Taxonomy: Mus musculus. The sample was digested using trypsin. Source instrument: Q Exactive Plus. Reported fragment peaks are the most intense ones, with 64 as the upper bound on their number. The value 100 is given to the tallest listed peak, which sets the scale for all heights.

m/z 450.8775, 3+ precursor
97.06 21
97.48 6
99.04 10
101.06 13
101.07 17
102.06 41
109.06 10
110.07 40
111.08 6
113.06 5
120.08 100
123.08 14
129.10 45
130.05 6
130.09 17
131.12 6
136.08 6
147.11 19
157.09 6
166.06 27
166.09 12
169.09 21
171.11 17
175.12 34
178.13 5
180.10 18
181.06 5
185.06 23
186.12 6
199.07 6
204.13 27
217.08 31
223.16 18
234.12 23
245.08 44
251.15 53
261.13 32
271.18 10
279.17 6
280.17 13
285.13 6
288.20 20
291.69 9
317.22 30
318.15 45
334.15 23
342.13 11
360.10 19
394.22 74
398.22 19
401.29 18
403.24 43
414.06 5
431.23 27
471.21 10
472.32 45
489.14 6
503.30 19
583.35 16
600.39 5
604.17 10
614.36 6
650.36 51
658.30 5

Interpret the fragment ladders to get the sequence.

The precursor at m/z 450.8775 with charge 3+ has a neutral mass of 1349.611 Da.

y series, read from the C-terminus, beginning at water plus a proton (19.018):
y1 175.12: +156.10 = R
y2 288.20: +113.08 = L/I
y3 401.29: +113.09 = L/I
y4 472.32: +71.03 = A
y5 600.39: +128.07 = Q
The whole peptide (MH+) lies 750.23 above the last y ion, matching an unassigned stretch

b ions, from the N-terminus, starting at a proton (1.007):
b2 245.08: +244.07 = a gap (could be D + E, or M(+15.99) + P, in either order)
b3 360.10: +115.02 = D
b4 489.14: +129.04 = E
b5 604.17: +115.03 = D

b 604.17 plus y 600.39 differs from the neutral mass plus two protons by 147.07 = F

The steps fix <244.07>DEDFQALLR, where a mass stands for residues that they leave open. L stands for leucine or isoleucine, which have the same mass.

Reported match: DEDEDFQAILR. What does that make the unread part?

Gap 244.07 -> DE (244.070)
Calculated mass 1349.610 Da; observed 1349.611 Da.

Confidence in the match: 0.99
Annotation: 120.08: imm F; 472.32: y4+; 245.08: b2+; 102.06: imm E; 175.12: y1+; 217.08: a2+; 288.20: y2+; 360.10: b3+; 401.29: y3+; 101.07: imm Q; 583.35: y5-NH3+; 271.18: y2-NH3+; 604.17: b5+; 489.14: b4+; 600.39: y5+